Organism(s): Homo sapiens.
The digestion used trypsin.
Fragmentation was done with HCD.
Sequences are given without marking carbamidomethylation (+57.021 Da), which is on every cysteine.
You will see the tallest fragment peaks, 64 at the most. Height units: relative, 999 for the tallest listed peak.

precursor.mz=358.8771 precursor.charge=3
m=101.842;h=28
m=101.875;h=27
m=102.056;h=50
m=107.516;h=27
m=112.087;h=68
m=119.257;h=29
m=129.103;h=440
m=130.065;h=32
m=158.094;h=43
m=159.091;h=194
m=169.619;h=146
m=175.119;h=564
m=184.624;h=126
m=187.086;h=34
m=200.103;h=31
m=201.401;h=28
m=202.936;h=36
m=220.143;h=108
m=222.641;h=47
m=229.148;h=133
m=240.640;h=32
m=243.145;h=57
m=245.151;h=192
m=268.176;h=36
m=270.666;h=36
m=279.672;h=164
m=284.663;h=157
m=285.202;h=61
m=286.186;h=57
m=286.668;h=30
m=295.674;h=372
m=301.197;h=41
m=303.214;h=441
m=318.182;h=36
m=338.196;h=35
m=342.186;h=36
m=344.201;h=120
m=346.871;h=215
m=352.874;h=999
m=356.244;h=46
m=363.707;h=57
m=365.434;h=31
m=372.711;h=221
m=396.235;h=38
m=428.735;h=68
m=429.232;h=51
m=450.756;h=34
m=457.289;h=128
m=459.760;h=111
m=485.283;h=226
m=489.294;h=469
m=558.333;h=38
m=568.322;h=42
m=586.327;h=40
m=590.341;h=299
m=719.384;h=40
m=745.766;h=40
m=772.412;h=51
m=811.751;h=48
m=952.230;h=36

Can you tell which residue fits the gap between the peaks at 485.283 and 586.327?
Delta = 101.044; match: threonine (T) (residue mass 101.048).

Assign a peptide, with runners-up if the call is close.
* RKAETWKR - 0.99

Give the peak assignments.
- y1, 175.119
- y2, 303.214
- y3, 489.294
- y3^2, 245.151
- y4, 590.341
- y4^2, 295.674
- y5, 719.384
- y7^2, 459.760
- b2, 285.202
- b3, 356.244
- b4, 485.283
- b4^2, 243.145
- b5, 586.327
- b6, 772.412
- b7^2, 450.756
- y1-NH3, 158.094
- y2-NH3, 286.186
- y4-H2O^2, 286.668
- b2-NH3, 268.176
- b3-H2O^2, 169.619
- b5-H2O, 568.322
- b5-H2O^2, 284.663
- a4, 457.289
- a5, 558.333
- p-H2O^3, 352.874
- imm E, 102.056
- imm R-NH3, 112.087
- imm W, 159.091

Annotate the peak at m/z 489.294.
The ion observed at m/z 489.294 is y3. It represents the last 3 residues (WKR), charge 1+.